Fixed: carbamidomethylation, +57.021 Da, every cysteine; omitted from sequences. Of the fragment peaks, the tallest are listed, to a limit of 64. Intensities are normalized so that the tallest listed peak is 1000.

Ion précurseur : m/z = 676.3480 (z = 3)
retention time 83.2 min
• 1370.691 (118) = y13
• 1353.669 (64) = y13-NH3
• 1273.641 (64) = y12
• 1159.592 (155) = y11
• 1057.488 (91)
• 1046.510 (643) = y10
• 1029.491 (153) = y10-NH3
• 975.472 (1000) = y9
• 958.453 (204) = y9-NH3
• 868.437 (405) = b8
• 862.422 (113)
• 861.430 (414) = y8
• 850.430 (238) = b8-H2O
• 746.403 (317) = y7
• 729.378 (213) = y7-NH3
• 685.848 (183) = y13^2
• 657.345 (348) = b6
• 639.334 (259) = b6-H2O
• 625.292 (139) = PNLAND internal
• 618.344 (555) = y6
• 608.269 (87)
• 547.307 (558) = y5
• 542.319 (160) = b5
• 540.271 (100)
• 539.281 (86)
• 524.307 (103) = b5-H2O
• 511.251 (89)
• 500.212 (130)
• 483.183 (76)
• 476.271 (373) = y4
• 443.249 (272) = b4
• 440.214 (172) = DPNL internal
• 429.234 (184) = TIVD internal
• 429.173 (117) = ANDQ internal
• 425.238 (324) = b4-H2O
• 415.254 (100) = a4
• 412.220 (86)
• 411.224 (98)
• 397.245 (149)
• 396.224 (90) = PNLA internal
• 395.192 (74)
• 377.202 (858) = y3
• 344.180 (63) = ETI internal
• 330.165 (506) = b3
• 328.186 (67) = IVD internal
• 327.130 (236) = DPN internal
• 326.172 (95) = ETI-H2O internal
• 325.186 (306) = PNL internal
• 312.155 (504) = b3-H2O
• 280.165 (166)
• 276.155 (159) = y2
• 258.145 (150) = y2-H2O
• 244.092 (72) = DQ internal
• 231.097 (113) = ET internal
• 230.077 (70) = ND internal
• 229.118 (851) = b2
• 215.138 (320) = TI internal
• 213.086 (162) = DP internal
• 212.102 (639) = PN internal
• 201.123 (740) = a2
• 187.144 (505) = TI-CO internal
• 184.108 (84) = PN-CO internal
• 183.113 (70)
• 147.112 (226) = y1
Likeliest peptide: VETIVDPNLANDQAAVTEK
How sure: 99%
PTMs: none; Chemical formula: C86H143N23O33; Theoretical neutral mass: 2026.0219 Da; Precursor mass error: +0.2 ppm; Share of listed intensity explained: 91%; Bond coverage: 17 of 18; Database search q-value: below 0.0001; From protein: Uncharacterized protein (CHLRE_14g630847v5, A8IUU3); Position in protein: 145-163; Protein's organism: Chlamydomonas reinhardtii; Observed mass: 2026.022 Da; Order not shown by the fragments: V1-E2

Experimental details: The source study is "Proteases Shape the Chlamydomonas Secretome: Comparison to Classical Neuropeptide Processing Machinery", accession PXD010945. The sample derives from Chlamydomonas reinhardtii. The sample: material: soluble secretome of mating gametes; extract: SDS-PAGE gel slice, tryptic digest. The proteins underwent trypsin digestion. Instrument used: Orbitrap Fusion.